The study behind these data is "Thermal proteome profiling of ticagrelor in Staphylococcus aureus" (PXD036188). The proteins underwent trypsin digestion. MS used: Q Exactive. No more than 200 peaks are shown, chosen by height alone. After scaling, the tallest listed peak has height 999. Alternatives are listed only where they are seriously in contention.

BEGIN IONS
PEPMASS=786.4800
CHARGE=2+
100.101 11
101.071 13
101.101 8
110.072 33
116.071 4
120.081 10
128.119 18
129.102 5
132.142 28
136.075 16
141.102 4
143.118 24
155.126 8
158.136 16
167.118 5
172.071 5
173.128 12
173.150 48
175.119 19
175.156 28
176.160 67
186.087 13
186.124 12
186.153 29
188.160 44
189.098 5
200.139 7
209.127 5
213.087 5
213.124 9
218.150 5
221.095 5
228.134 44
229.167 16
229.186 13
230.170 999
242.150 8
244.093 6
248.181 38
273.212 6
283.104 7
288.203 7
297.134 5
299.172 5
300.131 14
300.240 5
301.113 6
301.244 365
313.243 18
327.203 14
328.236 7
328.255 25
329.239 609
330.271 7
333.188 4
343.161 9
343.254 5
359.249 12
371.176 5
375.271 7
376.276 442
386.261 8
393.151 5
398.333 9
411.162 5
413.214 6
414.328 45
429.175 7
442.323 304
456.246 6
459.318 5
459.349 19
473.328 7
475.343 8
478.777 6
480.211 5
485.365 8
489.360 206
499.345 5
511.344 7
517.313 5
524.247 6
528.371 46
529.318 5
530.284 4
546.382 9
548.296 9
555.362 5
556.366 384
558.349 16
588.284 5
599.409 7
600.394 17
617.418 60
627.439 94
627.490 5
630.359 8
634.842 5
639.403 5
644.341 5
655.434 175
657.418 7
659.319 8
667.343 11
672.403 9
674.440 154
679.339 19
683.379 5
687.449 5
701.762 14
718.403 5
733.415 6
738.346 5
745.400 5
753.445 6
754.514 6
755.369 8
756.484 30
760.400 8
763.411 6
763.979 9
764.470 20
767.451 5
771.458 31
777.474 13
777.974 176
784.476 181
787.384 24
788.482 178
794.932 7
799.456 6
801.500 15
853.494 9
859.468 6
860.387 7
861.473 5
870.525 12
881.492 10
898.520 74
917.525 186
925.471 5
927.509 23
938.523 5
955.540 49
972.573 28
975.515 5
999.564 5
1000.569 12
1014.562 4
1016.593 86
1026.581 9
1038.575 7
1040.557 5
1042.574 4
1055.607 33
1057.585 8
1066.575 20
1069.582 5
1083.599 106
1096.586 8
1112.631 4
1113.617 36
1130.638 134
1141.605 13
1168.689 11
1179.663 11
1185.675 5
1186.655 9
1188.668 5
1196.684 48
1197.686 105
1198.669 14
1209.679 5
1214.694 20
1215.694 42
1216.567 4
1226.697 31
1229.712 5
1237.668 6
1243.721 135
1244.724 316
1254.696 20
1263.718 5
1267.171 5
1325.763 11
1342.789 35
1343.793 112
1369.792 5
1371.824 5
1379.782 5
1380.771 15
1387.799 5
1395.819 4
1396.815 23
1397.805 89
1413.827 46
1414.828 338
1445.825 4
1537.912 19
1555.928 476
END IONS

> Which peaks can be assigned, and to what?
376.28 is y1, 489.36 is y2, 617.42 is y3, 674.44 is y4, 788.48 is y5, 917.53 is y6, 1016.59 is y7, 1130.64 is y8, 1243.72 is y9, 329.24 is b1, 442.32 is b2, 556.37 is b3, 655.43 is b4, 784.48 is b5, 898.52 is b6, 955.54 is b7, 1083.60 is b8, 1196.68 is b9, 359.25 is y1-NH3, 599.41 is y3-H2O, 600.39 is y3-NH3, 657.42 is y4-NH3, 771.46 is y5-NH3, 999.56 is y7-NH3, 1112.63 is y8-H2O, 1113.62 is y8-NH3, 1226.70 is y9-NH3, 767.45 is b5-NH3, 881.49 is b6-NH3, 1066.58 is b8-NH3, 1179.66 is b9-NH3, 301.24 is a1, 414.33 is a2, 528.37 is a3, 627.44 is a4, 756.48 is a5, 870.53 is a6, 1055.61 is a8, 1168.69 is a9, 777.47 is precursor-H2O++, 777.97 is precursor-NH3++, 172.07 is internal NG, 186.09 is internal GQ, 200.14 is internal LN-CO, 228.13 is internal LN, 242.15 is internal QL, 244.09 is internal EN, 283.10 is internal ENG-H2O, 299.17 is internal GQL, 300.13 is internal NGQ, 301.11 is internal ENG, 327.20 is internal LNV, 343.16 is internal NVE, 413.21 is internal NGQL, 429.18 is internal ENGQ, 456.25 is internal LNVE, 101.07 is imm(Q), 230.17 is tag ion

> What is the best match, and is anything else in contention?
(tmt)-VLNVENGQLK(tmt)
How sure: confident, 99%

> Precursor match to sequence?
Using the theoretical m/z of 786.4797, one obtains an error of +0.4 ppm.

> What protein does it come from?
Sucrose-6-phosphate hydrolase (scrB, A0AAJ4YYU4), residues 329 to 338; it is shared, with other genes numbering 11.

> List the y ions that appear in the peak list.
y1, y2, y3, y4, y5, y6, y7, y8 and y9.

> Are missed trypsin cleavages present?
Count: 0.